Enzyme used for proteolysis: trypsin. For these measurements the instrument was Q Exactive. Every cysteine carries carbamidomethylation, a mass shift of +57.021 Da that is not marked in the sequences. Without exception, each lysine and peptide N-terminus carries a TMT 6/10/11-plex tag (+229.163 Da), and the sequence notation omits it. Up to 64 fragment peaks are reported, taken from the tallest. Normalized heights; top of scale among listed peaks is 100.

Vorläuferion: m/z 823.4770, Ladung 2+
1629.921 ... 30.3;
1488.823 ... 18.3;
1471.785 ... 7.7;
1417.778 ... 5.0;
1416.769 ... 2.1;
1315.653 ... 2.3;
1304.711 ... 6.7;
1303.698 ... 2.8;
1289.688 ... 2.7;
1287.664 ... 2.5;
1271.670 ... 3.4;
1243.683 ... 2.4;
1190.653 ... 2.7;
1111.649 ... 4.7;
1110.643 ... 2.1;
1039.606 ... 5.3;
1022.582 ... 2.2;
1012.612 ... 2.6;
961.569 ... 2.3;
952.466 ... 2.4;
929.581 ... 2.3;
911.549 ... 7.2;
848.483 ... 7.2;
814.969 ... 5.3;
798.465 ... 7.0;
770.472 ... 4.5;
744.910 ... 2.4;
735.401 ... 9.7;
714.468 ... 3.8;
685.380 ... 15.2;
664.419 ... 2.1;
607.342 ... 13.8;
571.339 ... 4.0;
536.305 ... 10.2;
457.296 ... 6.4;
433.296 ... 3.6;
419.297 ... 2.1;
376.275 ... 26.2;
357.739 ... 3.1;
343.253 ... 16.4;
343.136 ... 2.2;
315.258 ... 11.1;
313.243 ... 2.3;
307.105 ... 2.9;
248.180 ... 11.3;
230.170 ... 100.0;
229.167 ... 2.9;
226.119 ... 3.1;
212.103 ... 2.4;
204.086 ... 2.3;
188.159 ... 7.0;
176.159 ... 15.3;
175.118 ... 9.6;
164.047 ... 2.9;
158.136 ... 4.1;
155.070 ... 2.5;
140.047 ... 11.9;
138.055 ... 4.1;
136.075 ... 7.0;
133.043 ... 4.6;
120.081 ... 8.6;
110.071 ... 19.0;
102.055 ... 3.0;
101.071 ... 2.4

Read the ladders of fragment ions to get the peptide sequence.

Neutral mass 1644.939 Da (precursor m/z 823.4770, 2+).

y fragments, read from the C-terminus, starting with one water and one proton (19.018):
y1 376.275: +357.257 = K(+229.16)
y2 536.305: +160.030 = C(+57.02)
y3 607.342: +71.037 = A
y4 735.401: +128.059 = Q
y5 848.483: +113.082 = L/I
y6 961.569: +113.086 = L/I
y 1303.698: +342.129 = a stretch of undetermined residues
Spacing between the final y ion and MH+: 342.25 = L/I with the terminal +229.16

Stepping through the b ions from the N-terminus, beginning from a proton (1.007):
b1 343.253: +342.246 = L/I with the terminal +229.16
b2 457.296: +114.043 = N
b3 571.339: +114.043 = N
b4 685.380: +114.041 = N
b5 798.465: +113.085 = L/I
b6 911.549: +113.084 = L/I
b7 1039.606: +128.057 = Q
b8 1110.643: +71.037 = A
Last b -> MH+ - H2O (whole peptide): 517.29 = possibly C(+57.02) + K(+229.16)

Peptide: LNNNLLQACK | calculated mass: 1644.939 Da. The ladders do not distinguish L from I.

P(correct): 0.99
Fragment ions:
230.17,cleaved tag
376.28,y1
343.25,b1
685.38,b4
607.34,y3
315.26,a1
536.31,y2
735.40,y4
848.48,y5
911.55,b6
798.47,b5
457.30,b2
814.97,parent-NH3²⁺
1039.61,b7
133.04,C(cam) immonium
770.47,a5
571.34,b3
1303.70,y9
101.07,Q immonium
961.57,y6
1022.58,b7-NH3
343.14,int. NNN
1110.64,b8